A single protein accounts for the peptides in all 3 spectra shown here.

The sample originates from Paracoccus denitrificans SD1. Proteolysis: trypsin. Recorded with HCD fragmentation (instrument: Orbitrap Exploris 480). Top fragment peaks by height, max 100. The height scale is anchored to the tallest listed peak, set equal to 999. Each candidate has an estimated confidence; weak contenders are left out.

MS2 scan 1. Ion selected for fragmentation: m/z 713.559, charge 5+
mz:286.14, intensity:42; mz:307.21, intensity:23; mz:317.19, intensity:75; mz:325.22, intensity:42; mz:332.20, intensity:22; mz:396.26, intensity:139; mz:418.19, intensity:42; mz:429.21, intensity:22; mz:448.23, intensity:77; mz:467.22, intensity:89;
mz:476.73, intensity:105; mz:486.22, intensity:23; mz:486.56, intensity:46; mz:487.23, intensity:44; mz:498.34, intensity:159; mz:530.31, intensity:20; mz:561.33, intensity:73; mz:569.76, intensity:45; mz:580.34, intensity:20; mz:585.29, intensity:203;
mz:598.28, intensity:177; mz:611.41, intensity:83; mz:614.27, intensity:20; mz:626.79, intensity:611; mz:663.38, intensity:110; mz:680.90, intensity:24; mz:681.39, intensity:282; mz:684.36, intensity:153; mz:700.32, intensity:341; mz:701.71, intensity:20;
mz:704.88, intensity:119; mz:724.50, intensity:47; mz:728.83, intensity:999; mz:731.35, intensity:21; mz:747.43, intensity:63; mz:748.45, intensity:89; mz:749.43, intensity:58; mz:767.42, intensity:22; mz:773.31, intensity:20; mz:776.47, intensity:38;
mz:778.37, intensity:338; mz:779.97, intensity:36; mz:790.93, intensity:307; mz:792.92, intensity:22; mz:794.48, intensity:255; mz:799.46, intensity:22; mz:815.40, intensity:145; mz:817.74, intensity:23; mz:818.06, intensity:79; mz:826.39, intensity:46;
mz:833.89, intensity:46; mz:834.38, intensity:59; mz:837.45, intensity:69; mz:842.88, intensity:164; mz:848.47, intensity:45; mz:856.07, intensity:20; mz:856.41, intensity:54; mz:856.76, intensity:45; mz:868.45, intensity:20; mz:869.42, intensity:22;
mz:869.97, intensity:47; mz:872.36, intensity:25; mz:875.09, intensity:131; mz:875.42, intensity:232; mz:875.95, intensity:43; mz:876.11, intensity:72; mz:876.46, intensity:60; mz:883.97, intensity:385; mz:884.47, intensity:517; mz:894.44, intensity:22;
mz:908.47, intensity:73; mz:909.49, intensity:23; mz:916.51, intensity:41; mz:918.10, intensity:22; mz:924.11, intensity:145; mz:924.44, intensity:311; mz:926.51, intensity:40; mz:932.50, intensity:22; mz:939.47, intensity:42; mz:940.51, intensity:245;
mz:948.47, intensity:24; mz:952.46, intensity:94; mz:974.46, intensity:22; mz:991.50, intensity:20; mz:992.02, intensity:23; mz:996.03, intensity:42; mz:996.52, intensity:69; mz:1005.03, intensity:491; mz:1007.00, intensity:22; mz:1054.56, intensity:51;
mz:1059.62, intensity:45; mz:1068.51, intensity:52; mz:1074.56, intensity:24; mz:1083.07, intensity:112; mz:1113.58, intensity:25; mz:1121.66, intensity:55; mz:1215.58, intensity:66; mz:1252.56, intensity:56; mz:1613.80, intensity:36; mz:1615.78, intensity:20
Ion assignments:
int. PST: 286.14
b3-H2O: 307.21
y3: 317.19
b3: 325.22
b7-H2O(2+): 332.20
b4: 396.26
y12(3+): 418.19
int. WLE: 429.21
y4: 448.23
y13(3+): 467.22
y8(2+): 476.73
y14(3+): 486.22
y10(2+): 569.76
b6: 580.34
y5: 585.29
y11(2+): 598.28
y12(2+): 626.79
b7-H2O: 663.38
b7: 681.39
y6: 684.36
y13(2+): 700.32
y14(2+): 728.83
b8-H2O: 776.47
y15(2+): 778.37
b15(2+): 790.93
b8: 794.48
y7: 815.40
y22(3+): 817.74
y16-H2O(2+): 833.89
y16-NH3(2+): 834.38
y16(2+): 842.88
y23(3+): 856.07
y23(3+) isotope: 856.41
y24(3+): 875.09
y24(3+) isotope: 875.42
b16(2+): 883.97
b16(2+) isotope: 884.47
y25(3+): 924.11
y25(3+) isotope: 924.44
b17(2+): 940.51
y8: 952.46
b18-H2O(2+): 996.03
b18-NH3(2+): 996.52
b18(2+): 1005.03
b19(2+): 1054.56
b20-NH3(2+): 1074.56
b20(2+): 1083.07
b11: 1113.58
y12: 1252.56
b30-NH3(2+): 1615.78
Plausible peptides:
- KPVAPSTIFGDDRPVWLEVGFGGGEHMVHMAAR | near certain

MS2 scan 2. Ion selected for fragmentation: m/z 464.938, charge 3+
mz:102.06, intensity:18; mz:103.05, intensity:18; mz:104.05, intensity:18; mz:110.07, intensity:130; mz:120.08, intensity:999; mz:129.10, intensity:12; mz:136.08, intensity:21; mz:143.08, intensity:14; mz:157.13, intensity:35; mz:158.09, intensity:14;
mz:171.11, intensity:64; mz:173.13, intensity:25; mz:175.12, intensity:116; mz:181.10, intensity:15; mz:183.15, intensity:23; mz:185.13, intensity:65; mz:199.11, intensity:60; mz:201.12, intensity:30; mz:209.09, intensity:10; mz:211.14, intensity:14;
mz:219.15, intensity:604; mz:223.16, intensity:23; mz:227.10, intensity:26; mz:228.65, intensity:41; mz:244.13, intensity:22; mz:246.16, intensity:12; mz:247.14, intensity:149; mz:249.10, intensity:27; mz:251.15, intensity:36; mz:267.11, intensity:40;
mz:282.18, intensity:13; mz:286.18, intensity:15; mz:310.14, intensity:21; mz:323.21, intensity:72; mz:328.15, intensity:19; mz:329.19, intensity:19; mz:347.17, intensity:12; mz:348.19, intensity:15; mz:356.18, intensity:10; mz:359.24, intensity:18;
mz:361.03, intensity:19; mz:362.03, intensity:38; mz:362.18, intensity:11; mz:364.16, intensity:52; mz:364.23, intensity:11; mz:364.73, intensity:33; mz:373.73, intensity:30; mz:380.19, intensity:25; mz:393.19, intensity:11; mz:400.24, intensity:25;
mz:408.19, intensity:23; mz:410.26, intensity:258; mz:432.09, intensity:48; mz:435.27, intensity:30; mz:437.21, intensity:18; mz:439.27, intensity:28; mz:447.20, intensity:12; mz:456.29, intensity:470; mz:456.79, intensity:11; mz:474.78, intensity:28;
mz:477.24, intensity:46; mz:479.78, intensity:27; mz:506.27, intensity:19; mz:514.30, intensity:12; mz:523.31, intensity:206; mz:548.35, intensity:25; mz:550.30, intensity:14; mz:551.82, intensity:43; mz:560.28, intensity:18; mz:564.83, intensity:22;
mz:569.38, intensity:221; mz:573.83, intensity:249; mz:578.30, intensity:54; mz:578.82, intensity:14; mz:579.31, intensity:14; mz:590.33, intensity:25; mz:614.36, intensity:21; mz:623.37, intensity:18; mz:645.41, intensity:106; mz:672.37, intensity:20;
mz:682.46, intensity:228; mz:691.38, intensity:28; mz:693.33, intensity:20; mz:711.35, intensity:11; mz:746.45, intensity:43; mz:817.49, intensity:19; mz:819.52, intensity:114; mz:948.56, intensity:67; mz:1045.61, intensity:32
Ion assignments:
Imm-E: 102.06
Imm-H: 110.07
Imm-F: 120.08
y1-NH3: 158.09
int. TP-CO: 171.11
int. VT-CO: 173.13
y1: 175.12
int. TP-H2O: 181.10
int. IP-CO: 183.15
int. TP: 199.11
int. VT: 201.12
int. PE-H2O: 209.09
int. IP: 211.14
a2: 219.15
int. HL-CO: 223.16
int. PE: 227.10
y4(2+): 228.65
y2: 246.16
b2: 247.14
int. EH-H2O: 249.10
int. HL: 251.15
int. EH: 267.11
int. PLA: 282.18
int. TPE-H2O: 310.14
int. TPE: 328.15
b6-H2O(2+): 347.17
b3: 348.19
b6(2+): 356.18
y3: 359.24
int. EHL-H2O: 362.18
int. PEH: 364.16
int. HLI: 364.23
int. EHL: 380.19
y7(2+): 410.26
y4-NH3: 439.27
y4: 456.29
y8(2+): 474.78
int. PEHL: 477.24
y9-H2O(2+): 514.30
y9(2+): 523.31
y10-H2O(2+): 564.83
y5: 569.38
y10(2+): 573.83
int. PEHLI: 590.33
y11-H2O(2+): 614.36
y11(2+): 623.37
y6: 682.46
b6-H2O: 693.33
b6: 711.35
y7: 819.52
y8: 948.56
y9: 1045.61
Plausible peptides:
- FVTPEHLIPLAR | near certain
Probably co-isolated: LATPLFLR, 2+, precursor 465.79. Ions: b2 185.13, b3 286.18, y3 435.27, y4 548.35, y5 645.41, y6 746.45, y7 817.49

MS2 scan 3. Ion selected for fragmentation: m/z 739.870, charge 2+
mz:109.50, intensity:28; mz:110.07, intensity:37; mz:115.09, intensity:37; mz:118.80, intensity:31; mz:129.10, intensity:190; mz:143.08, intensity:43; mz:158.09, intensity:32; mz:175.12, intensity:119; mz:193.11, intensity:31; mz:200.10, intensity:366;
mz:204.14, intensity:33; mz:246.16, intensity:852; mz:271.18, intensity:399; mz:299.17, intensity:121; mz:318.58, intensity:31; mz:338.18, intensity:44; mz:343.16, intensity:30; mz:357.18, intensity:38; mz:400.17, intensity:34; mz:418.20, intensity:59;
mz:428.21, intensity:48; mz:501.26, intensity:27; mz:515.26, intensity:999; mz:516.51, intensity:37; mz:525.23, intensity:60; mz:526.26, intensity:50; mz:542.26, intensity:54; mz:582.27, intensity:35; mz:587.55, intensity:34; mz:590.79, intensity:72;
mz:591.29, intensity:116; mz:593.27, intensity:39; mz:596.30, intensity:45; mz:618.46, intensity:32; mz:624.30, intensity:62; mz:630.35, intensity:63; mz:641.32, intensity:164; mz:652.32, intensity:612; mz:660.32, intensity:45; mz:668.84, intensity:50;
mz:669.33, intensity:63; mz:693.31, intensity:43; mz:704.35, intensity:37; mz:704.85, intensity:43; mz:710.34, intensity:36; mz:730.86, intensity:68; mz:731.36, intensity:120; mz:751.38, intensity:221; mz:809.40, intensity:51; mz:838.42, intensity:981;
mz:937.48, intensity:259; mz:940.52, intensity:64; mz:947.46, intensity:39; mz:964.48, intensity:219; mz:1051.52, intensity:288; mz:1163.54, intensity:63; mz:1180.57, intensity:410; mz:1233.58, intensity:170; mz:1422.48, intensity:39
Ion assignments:
Imm-H: 110.07
a2: 115.09
b2: 143.08
y1-NH3: 158.09
y1: 175.12
b3: 200.10
y2: 246.16
a4: 271.18
b4: 299.17
int. VEN: 343.16
int. AGVE: 357.18
y4: 418.20
b5: 428.21
y5: 515.26
b6-NH3: 525.23
y10(2+): 526.26
b6: 542.26
y11-NH3(2+): 582.27
y11(2+): 590.79
b7-NH3: 624.30
b7: 641.32
y6: 652.32
y13-NH3(2+): 660.32
y13(2+): 668.84
y13(2+) isotope: 669.33
y14(2+): 704.35
y14(2+) isotope: 704.85
b8-H2O: 710.34
parent-H2O(2+): 730.86
parent-NH3(2+): 731.36
y7: 751.38
b9-H2O: 809.40
y8: 838.42
y9: 937.48
b10-NH3: 947.46
b10: 964.48
y10: 1051.52
y11-NH3: 1163.54
y11: 1180.57
b13: 1233.58
Plausible peptides:
- AAGVENVSVHPGDAR | near certain

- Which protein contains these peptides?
  tRNA (guanine-N(7)-)-methyltransferase (trmB, A1B475).

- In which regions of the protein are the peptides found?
  KPVAPSTIFGDDRPVWLEVGFGGGEHMVHMAAR (51-83), AAGVENVSVHPGDAR (108-122), FVTPEHLIPLAR (154-165).

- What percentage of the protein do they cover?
  Together they cover 60 out of 233 residues (26%).